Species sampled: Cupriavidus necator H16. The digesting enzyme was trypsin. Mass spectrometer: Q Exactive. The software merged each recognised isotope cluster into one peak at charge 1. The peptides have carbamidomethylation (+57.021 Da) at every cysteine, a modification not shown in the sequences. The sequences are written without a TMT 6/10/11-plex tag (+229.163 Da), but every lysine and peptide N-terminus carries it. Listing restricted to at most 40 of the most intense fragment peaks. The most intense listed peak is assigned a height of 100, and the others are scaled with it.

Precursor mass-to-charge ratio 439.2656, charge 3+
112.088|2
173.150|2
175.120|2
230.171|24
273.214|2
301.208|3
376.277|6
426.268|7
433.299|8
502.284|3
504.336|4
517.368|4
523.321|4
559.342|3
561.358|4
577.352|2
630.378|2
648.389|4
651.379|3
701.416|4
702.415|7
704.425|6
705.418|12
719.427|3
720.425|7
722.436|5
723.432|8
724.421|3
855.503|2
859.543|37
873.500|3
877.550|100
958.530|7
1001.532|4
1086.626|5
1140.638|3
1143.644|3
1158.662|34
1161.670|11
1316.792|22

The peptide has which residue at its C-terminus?
Lysine, i.e. K.

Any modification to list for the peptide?
No modification to report.

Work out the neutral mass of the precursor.
1314.775 Da, where the mass equals 3 times (m/z − 1.00728).

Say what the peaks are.
y1 +K at 376.277, y2 +G at 433.299, y3 +A at 504.336, y4 +G at 561.358, y5 +S at 648.389, y6 +G at 705.418, y8 +PA at 873.500, y5-H2O at 630.378, b2-NH3 at 426.268, b3-NH3 at 523.321, b5-NH3 at 651.379, R-NH3 immonium at 112.088, tag ion at 230.171

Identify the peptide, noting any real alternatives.
GRPAGSGAGK - 99%